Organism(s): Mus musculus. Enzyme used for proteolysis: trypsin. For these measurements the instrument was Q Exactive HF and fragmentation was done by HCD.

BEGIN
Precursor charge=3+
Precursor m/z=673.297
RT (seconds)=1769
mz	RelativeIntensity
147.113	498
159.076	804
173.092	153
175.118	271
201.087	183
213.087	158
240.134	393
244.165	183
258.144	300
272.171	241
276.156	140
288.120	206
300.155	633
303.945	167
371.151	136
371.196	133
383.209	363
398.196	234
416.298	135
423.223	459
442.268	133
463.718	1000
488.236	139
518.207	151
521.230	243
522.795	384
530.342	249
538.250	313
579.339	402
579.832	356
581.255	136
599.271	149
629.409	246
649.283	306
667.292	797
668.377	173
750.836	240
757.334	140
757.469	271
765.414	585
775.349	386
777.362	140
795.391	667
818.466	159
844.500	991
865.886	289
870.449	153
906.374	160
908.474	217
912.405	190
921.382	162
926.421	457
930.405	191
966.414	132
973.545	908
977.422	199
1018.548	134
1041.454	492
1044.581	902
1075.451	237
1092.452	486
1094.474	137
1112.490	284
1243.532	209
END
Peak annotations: y1 = 147.113, b2 = 159.076, internal AE-CO = 173.092, internal AE = 201.087, y2-H2O = 258.144, y2 = 276.156, b3 = 288.120, b4-H2O = 371.151, y6^2 = 398.196, y3 = 423.223, y7^2 = 463.718, internal ETEK = 488.236, b5 = 518.207, y8^2 = 521.230, y4 = 538.250, y5-H2O = 649.283, y5 = 667.292, y12^2 = 750.836, b7-H2O = 757.334, b7 = 775.349, y6 = 795.391, y14^2 = 865.886, y7 = 926.421, y15^2 = 930.405, b9 = 977.422, y8 = 1041.454, b10 = 1092.452, y9-H2O = 1094.474, y9 = 1112.490, y10 = 1243.532
Rank 1: SAETEKEMAN[+0.9840]MKEDFEK, high
Mods: deamidation on N10; Chemical formula: C83H132N20O34S2; Monoisotopic mass: 2016.8656 Da; Matched intensity: 50%; Bond coverage: 13 of 16; Organism: Mus musculus; Neutral mass: 2016.869 Da